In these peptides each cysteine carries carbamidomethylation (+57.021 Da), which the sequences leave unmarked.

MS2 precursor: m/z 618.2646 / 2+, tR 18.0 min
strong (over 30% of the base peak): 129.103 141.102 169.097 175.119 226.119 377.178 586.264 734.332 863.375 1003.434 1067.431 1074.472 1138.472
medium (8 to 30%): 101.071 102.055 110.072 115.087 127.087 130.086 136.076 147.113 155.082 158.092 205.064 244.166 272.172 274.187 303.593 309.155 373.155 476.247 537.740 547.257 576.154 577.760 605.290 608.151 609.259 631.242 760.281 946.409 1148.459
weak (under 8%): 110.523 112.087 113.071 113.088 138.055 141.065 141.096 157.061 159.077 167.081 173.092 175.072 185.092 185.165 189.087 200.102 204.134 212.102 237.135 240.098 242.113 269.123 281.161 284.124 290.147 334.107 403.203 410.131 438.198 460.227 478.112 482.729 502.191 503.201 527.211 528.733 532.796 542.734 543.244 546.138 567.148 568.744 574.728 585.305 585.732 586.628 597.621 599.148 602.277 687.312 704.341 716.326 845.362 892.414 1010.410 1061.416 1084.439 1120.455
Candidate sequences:
1. PAGM[Oxidation]EEEVSDR (99%)
PTMs: oxidation on M4 | Explained intensity: 66% | Measured neutral mass: 1234.515 Da
Assigned peaks:
175.119: y1+
290.147: y2+
377.178: y3+
476.247: y4+
605.290: y5+
734.332: y6+
863.375: y7+
1010.410: y8+
1067.431: y9+
1138.472: y10+
169.097: b2+
226.119: b3+
373.155: b4+
631.242: b6+
760.281: b7+
1061.416: b10+
158.092: y1-NH3+
716.326: y6-H2O+
845.362: y7-H2O+
946.409: y8-CH4SO+
1003.434: y9-CH4SO+
1074.472: y10-CH4SO+
1120.455: y10-H2O+
309.155: b4-CH4SO+
438.198: b5-CH4SO+
141.102: a2+
586.264: prec-CH4SO++
609.259: prec-H2O++
205.064: internal GM[Oxidation]
334.107: internal GM[Oxidation]E
102.055: E immonium
112.087: R-NH3 immonium

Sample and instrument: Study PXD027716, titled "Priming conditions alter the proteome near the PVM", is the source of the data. Taxon: Mus musculus. Conditions of this sample: strain: T. gondii ME49 expressing GFP and luciferase; material: bone marrow-derived dendritic cells; treatment: Toxoplasma gondii infection; time: 2 h post-infection. Protein digestion was performed with trypsin. Instrument: Q Exactive HF; fragmentation: HCD.